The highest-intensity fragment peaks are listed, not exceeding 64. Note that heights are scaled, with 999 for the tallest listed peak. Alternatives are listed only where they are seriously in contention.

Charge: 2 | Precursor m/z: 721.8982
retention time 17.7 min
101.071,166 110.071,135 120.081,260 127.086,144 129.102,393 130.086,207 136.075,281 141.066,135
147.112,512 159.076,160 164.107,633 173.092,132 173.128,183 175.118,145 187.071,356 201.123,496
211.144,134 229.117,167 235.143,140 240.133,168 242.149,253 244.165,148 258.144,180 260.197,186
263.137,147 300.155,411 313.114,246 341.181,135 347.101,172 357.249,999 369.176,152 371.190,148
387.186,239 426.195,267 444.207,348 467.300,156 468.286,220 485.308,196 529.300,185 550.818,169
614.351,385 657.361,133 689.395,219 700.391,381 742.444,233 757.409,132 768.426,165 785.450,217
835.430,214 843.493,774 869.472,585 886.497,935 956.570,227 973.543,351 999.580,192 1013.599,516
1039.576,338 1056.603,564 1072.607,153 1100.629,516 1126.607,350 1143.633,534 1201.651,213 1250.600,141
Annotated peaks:
101.071 → imm(Q)
129.102 → y1-H2O
130.086 → y1-NH3
147.112 → y1
159.076 → a2
173.128 → int LS-CO
187.071 → b2
201.123 → int LS
211.144 → int PL
229.117 → int DL
240.133 → int LSG-H2O
258.144 → int LSG
260.197 → y2
300.155 → b3
357.249 → y3
369.176 → b4-H2O
387.186 → b4
426.195 → b5-H2O
444.207 → b5
467.300 → y4-H2O
468.286 → y4-NH3
485.308 → y4
614.351 → y5
768.426 → y6-NH3
785.450 → y6
869.472 → y7-NH3
886.497 → y7
999.580 → y8
1039.576 → y9-NH3
1056.603 → y9
1126.607 → y10-NH3
1143.633 → y10
Sequence: ADLSGITK[Carbamyl]EQPLK
Confidence: 90%
Alternative assignments: none
Mods: carbamylation on K8; Calculated mass: 1441.7777 Da; Mass error: +2.9 ppm; Share of listed intensity explained: 57%; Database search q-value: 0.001; Protein: Alpha-1-antiproteinase (SERPINA1, P34955); Organism: Bos taurus; Observed mass: 1441.782 Da

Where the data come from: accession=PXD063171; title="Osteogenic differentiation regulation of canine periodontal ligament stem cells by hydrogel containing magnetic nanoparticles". Organism: Canis lupus lupus. Experimental condition: material: periodontal ligament stem cells. Protease used: trypsin. Mass spectrometer: Q Exactive.